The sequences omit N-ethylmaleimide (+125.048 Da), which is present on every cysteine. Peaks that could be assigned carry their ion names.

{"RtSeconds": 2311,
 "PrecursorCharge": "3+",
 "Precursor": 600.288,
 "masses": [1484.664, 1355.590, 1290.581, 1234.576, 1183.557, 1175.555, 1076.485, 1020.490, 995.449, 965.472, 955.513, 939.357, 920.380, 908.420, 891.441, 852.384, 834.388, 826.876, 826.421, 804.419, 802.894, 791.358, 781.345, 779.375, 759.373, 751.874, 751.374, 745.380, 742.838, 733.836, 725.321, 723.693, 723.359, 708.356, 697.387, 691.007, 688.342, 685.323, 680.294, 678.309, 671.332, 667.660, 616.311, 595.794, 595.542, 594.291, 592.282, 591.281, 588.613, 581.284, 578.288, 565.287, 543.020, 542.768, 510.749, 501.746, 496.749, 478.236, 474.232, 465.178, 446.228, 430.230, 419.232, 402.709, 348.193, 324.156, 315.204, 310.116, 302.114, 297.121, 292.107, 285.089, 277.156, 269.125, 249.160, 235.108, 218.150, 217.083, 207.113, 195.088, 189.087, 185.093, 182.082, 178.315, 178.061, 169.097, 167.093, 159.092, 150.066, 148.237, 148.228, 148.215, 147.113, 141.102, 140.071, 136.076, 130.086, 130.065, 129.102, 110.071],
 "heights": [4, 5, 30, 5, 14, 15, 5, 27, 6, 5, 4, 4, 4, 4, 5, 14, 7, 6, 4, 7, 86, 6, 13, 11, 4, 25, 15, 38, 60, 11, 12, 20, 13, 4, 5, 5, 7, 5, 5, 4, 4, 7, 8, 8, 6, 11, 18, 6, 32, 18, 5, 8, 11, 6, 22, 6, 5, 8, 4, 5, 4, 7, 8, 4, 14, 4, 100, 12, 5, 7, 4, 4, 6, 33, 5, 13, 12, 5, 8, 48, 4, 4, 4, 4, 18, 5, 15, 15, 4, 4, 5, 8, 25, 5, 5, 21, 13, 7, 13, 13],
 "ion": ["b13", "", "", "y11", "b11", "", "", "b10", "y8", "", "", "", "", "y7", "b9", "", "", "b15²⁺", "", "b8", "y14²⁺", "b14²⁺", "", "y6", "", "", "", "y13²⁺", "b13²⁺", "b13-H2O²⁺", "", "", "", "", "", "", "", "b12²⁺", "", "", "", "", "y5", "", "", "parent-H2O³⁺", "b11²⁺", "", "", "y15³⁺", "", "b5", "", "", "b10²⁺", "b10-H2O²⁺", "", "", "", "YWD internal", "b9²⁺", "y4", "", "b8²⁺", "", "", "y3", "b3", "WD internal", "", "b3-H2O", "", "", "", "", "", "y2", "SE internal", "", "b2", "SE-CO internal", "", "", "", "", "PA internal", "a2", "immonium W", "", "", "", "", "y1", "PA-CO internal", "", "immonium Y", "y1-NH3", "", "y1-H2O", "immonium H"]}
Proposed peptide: GHDVRPAASEYWDPAK, 99%
Mods: none
Calculated monoisotopic mass: 1797.8434 Da
Source protein: Carbamoyl phosphate synthase arginine-specific small chain (FGENESH: predicted gene_3.481, A0A0K3C8U1)
Termini: one end was not made by the enzyme
Residues whose order the peaks leave open: V4-R5, P6-A8

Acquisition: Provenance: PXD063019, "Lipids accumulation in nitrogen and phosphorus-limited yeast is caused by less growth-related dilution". Organisms in this study: Yarrowia lipolytica and Rhodotorula toruloides. Cryomilled cells lysed in SDS, reduced, NEM-alkylated, methanol-chloroform precipitated, UPS2 spiked, LysC/trypsin digested, medium-pH reverse-phase fractionated into 24 fractions; label-free DDA on nLC-1200 with Orbitrap Fusion Lumos, 90-min gradient. Conditions of this sample: strain: IFO0880; material: cells; method: label-free data-dependent acquisition, Orbitrap Fusion Lumos. Digest: trypsin. Fragmentation was done with HCD.